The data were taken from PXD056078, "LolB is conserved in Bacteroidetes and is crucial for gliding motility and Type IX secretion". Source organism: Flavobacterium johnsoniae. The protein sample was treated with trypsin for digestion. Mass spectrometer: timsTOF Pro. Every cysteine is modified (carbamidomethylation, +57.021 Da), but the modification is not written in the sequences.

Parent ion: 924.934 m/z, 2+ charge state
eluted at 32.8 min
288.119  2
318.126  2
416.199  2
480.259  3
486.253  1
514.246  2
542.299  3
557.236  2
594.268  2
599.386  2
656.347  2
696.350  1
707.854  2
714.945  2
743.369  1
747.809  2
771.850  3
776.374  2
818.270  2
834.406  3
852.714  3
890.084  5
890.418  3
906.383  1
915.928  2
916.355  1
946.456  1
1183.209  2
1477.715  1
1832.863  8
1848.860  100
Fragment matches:
| m/z | ion |
|---|---|
| 542.299 | b5 |
| 656.347 | b6 |
| 743.369 | b7 |
| 915.928 | precursor-H2O^2 |
| 1848.860 | precursor |
Possible peptides:
1) LADNKNSAMFYDFNAK - 0.60